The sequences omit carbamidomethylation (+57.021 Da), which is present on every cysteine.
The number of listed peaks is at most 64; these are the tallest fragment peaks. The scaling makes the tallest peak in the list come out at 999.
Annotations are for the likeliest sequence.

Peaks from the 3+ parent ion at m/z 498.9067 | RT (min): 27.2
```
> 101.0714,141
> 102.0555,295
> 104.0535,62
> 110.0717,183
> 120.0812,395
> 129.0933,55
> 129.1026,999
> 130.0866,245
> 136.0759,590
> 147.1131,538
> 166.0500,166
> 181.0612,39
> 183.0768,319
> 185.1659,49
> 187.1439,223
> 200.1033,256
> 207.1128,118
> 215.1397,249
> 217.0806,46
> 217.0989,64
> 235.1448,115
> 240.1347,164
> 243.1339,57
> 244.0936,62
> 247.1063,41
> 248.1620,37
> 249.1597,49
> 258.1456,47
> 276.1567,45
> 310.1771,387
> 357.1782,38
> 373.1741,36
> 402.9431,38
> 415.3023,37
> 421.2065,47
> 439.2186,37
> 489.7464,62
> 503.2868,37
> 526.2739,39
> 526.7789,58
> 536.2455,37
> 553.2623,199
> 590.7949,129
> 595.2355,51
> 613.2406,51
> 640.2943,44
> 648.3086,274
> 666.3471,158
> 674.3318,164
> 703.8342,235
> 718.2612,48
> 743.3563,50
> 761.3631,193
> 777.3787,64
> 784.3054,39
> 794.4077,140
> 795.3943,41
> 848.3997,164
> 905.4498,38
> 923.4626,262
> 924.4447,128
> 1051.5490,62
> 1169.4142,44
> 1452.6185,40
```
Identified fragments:
- 147.1131: y1 +K
- 310.1771: y2 +Y
- 439.2186: y3 +E
- 553.2623: y4 +N
- 666.3471: y5 +L
- 794.4077: y6 +Q
- 923.4626: y7 +E
- 1051.5490: y8 +K
- 526.2739: y8++
- 590.7949: y9++ +E
- 648.3086: y10++ +D
- 200.1033: b2 +AQ
- 129.1026: y1-H2O
- 130.0866: y1-NH3
- 421.2065: y3-H2O
- 777.3787: y6-NH3
- 905.4498: y7-H2O
- 703.8342: y11-NH3++
- 183.0768: b2-NH3
- 924.4447: b8-H2O
- 240.1347: int. EK-H2O
- 244.0936: int. QD
- 258.1456: int. EK
- 357.1782: int. LNE
- 373.1741: int. DEK
- 101.0714: Imm-Q
- 102.0555: Imm-E
- 136.0759: Imm-Y
Hits: {"AQDEKEQLNEYK": 0.99}
Matched intensity: 65% | Bond coverage: 10 of 11 | Source protein: Plectin (PLEC, Q15149) | Residues: 904-915

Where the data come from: The biological material was derived from Homo sapiens. Sample conditions: strain: MCF7; material: cell line. Tandem mass spectra were obtained by HCD.